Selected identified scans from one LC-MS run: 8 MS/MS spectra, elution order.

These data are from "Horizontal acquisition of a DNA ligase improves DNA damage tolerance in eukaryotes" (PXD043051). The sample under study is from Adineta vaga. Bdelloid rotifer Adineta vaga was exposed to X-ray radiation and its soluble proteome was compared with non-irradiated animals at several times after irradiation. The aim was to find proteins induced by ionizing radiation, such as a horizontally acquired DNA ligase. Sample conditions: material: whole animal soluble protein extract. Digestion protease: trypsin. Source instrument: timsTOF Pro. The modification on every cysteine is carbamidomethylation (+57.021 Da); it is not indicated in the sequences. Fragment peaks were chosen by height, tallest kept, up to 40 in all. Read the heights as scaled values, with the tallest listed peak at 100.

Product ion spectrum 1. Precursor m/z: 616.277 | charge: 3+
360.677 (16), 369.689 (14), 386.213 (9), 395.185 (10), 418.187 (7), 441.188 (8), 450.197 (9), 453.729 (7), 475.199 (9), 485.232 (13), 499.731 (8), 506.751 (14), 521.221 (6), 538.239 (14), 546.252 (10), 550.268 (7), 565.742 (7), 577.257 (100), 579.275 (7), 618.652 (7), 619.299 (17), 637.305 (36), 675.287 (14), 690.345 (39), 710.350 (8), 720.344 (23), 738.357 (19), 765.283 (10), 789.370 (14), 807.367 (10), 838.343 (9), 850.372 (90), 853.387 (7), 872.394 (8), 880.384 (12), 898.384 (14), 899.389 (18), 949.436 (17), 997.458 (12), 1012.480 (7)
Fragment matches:
577.257 → y5
690.345 → y6
850.372 → y7
949.436 → y8
538.239 → b5
637.305 → b6
738.357 → b7
898.384 → b8
997.458 → b9
619.299 → b6-H2O
720.344 → b7-H2O
360.677 → b7-H2O^2
880.384 → b8-H2O
441.188 → b8-NH3^2
475.199 → internal CISN
Peptide matches: {"GHQQSVTCVCISNDNK": "90%"}
Intensity explained: 64% | Bonds covered: 7 of 15 | Order taken from the database: G1-S5, S12-K16

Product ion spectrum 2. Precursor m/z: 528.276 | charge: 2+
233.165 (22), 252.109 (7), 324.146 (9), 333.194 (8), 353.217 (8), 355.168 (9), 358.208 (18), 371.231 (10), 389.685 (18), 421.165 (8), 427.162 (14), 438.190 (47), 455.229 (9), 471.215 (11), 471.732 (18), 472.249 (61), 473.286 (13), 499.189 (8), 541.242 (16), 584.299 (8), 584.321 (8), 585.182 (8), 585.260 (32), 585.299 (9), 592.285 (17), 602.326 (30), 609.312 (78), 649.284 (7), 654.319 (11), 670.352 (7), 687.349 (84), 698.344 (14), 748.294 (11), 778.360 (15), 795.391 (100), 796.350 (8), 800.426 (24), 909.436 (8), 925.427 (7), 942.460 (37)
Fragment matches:
358.208 → y3
472.249 → y4
609.312 → y5
942.460 → y7
471.732 → y7^2
584.299 → b4
698.344 → b5
795.391 → b6
909.436 → b7
592.285 → y5-NH3
925.427 → y7-NH3
778.360 → b6-NH3
389.685 → b6-NH3^2
233.165 → a2
670.352 → a5
252.109 → internal HN
324.146 → internal WH
438.190 → internal WHN
471.215 → internal FWH
585.260 → internal FWHN
Peptide matches: {"IFWHNPNK": "99%"}
Intensity explained: 64% | Bonds covered: 6 of 7 | Order taken from the database: F2-W3

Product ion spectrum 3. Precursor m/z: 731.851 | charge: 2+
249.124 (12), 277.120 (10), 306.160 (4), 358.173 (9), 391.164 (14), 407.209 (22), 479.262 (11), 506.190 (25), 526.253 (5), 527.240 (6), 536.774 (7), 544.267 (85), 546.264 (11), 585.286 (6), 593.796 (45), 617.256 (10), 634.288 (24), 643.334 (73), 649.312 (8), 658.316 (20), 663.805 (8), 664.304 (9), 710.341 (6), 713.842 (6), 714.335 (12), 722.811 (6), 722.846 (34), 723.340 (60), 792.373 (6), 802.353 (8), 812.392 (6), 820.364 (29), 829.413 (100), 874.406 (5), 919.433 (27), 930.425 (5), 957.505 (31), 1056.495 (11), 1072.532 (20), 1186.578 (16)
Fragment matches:
306.160 → y2
407.209 → y3
544.267 → y4
643.334 → y5
829.413 → y6
957.505 → y7
479.262 → y7^2
1072.532 → y8
536.774 → y8^2
1186.578 → y9
593.796 → y9^2
658.316 → y10^2
277.120 → b2
391.164 → b3
506.190 → b4
634.288 → b5
820.364 → b6
919.433 → b7
1056.495 → b8
526.253 → y4-H2O
527.240 → y4-NH3
812.392 → y6-NH3
585.286 → y9-NH3^2
649.312 → y10-H2O^2
617.256 → b5-NH3
802.353 → b6-H2O
249.124 → a2
792.373 → a6
722.846 → prec-H2O^2
723.340 → prec-NH3^2
358.173 → internal NDK
Peptide matches: {"FENDKWVHTMR": "99%"}
Intensity explained: 92% | Bonds covered: 9 of 10 | Order taken from the database: M10-R11

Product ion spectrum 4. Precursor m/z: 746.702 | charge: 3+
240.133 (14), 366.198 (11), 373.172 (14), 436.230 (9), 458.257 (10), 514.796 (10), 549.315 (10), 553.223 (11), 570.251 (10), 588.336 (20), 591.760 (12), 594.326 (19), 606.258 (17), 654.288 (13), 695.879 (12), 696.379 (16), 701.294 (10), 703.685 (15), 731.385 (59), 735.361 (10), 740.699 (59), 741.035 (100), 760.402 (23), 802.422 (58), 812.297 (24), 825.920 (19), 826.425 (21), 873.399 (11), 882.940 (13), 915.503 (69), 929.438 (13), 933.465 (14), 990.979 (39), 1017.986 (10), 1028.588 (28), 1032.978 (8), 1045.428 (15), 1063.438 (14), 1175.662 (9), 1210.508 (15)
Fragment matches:
594.326 → y5
731.385 → y6
366.198 → y6^2
802.422 → y7
915.503 → y8
458.257 → y8^2
1028.588 → y9
514.796 → y9^2
1175.662 → y10
588.336 → y10^2
695.879 → y12^2
760.402 → y13^2
825.920 → y14^2
882.940 → y15^2
933.465 → y16^2
990.979 → y17^2
703.685 → y18^3
373.172 → b3
1063.438 → b9
1210.508 → b10
1017.986 → b17^2
240.133 → b2-H2O
570.251 → b5-H2O
701.294 → b6-H2O
1045.428 → b9-H2O
740.699 → prec-H2O^3
436.230 → internal LAHN
696.379 → y12^2 isotope
741.035 → prec-H2O^3 isotope
826.425 → y14^2 isotope
Peptide matches: {"EKDTNMETNFLLAHNLYGK": "99%"}
Intensity explained: 85% | Bonds covered: 14 of 18 | Order taken from the database: T8-N9, N15-Y17, G18-K19

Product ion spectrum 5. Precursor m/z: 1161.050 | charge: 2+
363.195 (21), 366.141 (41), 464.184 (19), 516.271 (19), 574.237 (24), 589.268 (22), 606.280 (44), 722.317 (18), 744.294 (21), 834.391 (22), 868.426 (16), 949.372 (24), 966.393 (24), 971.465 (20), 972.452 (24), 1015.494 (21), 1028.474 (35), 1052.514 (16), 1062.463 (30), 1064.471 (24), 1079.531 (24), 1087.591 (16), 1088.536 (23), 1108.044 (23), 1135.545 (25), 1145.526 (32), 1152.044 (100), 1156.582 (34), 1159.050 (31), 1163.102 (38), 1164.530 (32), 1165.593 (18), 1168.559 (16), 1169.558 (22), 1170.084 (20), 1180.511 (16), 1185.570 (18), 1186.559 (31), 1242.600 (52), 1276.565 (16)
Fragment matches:
363.195 → y3
606.280 → y5
834.391 → y7
971.465 → y8
1028.474 → y9
1242.600 → y11
464.184 → b4
966.393 → b8
1180.511 → b10
589.268 → y5-NH3
574.237 → b5-H2O
949.372 → b8-NH3
1062.463 → b9-NH3
1276.565 → b11-NH3
1152.044 → prec-H2O^2
Peptide matches: {"ENYGQSTWITLGHLDQDSTR": "90%"}
Intensity explained: 44% | Bonds covered: 9 of 19 | Order taken from the database: E1-G4, Q5-W8, L14-D15, Q16-D17, S18-R20

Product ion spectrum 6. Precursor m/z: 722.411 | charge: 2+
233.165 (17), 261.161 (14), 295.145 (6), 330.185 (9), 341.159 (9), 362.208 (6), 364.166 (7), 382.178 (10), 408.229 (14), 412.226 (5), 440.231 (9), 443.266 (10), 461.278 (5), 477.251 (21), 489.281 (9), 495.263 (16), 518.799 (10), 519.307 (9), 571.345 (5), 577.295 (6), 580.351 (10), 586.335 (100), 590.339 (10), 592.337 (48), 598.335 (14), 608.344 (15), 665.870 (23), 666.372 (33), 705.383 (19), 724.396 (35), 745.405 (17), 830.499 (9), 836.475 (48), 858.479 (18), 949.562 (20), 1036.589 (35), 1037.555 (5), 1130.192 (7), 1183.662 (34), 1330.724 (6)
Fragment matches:
489.281 → y4
586.335 → y5
836.475 → y7
949.562 → y8
1036.589 → y9
518.799 → y9^2
1183.662 → y10
592.337 → y10^2
1330.724 → y11
665.870 → y11^2
261.161 → b2
408.229 → b3
495.263 → b4
608.344 → b5
858.479 → b7
477.251 → b4-H2O
590.339 → b5-H2O
233.165 → a2
580.351 → a5
295.145 → internal FF
341.159 → internal PGW
364.166 → internal FFS-H2O
382.178 → internal FFS
440.231 → internal PGWV
461.278 → internal FSLL
666.372 → y11^2 isotope
Peptide matches: {"IFFSLLHPGWVK": "99%"}
Intensity explained: 78% | Bonds covered: 7 of 11 | Order taken from the database: L6-H7, G9-K12

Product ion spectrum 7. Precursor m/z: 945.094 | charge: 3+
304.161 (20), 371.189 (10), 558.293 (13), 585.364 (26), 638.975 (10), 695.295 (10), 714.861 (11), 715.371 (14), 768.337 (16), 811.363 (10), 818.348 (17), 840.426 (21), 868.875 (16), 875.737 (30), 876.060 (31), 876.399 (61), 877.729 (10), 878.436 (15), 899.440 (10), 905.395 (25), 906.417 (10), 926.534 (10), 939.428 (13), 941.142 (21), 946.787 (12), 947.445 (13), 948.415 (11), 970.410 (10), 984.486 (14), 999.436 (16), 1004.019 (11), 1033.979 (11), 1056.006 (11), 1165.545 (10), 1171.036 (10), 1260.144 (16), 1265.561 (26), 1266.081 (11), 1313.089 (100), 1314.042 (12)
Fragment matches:
304.161 → y2
768.337 → y5
905.395 → y6
818.348 → y13^2
868.875 → y14^2
1313.089 → y22^2
875.737 → y22^3
1265.561 → b22^2
906.417 → b17-H2O^2
939.428 → prec-NH3^3
Peptide matches: {"AHPGMETLFLTGGWDDTVHYWDER": "90%"}
Intensity explained: 38% | Bonds covered: 6 of 23 | Order taken from the database: A1-H2, P3-L10, G12-V18, Y20-D22, E23-R24

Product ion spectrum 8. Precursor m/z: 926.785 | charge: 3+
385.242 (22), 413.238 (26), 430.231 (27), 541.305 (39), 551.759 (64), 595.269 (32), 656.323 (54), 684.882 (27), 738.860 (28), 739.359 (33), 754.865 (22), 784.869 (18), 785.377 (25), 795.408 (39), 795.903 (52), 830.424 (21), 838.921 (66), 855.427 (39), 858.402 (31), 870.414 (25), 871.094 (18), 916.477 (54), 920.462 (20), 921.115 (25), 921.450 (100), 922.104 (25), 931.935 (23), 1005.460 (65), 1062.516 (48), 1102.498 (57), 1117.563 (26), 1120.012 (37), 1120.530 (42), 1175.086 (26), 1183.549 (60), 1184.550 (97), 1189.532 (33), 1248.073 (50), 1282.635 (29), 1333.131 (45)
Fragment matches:
1005.460 → y8
1102.498 → y9
551.759 → y9^2
1189.532 → y10
595.269 → y10^2
784.869 → y13^2
858.402 → y14^2
931.935 → y15^2
1183.549 → y19^2
1248.073 → y20^2
1333.131 → y22^2
413.238 → b4
541.305 → b5
656.323 → b6
916.477 → b8
738.860 → b12^2
795.408 → b13^2
838.921 → b14^2
385.242 → a4
921.115 → prec-NH3^3
739.359 → b12^2 isotope
785.377 → y13^2 isotope
795.903 → b13^2 isotope
Peptide matches: {"IGLEQDLFFFHELSPGSCFFYPK": "99%"}
Intensity explained: 60% | Bonds covered: 12 of 22 | Order taken from the database: G2-L3, L7-F8, H11-E12, G16-K23